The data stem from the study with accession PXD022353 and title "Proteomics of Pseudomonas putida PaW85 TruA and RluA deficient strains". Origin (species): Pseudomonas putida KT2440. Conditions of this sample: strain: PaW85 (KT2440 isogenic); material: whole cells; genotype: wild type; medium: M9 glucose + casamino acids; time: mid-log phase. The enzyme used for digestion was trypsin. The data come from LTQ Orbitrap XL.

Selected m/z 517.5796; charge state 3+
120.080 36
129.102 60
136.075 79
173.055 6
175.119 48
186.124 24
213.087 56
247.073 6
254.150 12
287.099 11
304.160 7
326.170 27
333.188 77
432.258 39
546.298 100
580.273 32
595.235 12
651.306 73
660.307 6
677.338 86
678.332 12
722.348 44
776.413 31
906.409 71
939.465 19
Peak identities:
175.119  y1
333.188  y3
432.258  y4
546.298  y5
677.338  y6
776.413  y7
939.465  y8
173.055  b2
287.099  b3
660.307  y6-NH3
595.235  b6-NH3
213.087  int. PD
326.170  int. PDI
136.075  immonium Y
Peptide call: DGNPDIYVMNVASR
Probability: 98%
Other candidates: none
Modified residues: none
Elemental formula: C65H103N19O23S
Mass error: -1.6 ppm
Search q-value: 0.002
Protein's organism: Pseudomonas putida
Residues whose order the peaks leave open: D1-G2, P4-I6, A12-S13